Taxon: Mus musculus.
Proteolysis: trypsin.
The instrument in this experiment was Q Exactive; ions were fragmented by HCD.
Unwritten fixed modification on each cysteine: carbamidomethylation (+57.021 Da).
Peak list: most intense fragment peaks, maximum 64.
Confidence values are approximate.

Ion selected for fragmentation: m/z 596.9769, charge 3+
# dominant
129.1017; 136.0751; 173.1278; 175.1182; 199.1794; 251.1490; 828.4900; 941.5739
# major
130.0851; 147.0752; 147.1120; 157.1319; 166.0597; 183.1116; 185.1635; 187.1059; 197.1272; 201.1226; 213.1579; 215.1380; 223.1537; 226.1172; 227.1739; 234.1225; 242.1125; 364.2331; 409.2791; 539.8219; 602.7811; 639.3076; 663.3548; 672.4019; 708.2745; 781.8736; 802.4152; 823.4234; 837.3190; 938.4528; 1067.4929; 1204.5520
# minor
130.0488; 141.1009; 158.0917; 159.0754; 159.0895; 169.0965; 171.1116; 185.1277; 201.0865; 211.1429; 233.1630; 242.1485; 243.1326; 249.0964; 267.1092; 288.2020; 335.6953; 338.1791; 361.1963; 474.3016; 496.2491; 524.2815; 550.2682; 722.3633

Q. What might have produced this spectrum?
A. LISATVHEDGYEVSIR (high, 99%)

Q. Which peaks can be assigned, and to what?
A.
199.18 a2
136.08 Imm-Y
175.12 y1
602.78 y10++
781.87 y14++
1204.55 y10
1067.49 y9
938.45 y8
823.42 y7
227.17 b2
338.18 TVH internal
158.09 y1-NH3
474.30 y4
288.20 y2

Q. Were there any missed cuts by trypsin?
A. No missed sites.

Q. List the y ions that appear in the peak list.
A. y1, y2, y4, y7, y8, y9, y10 and y14.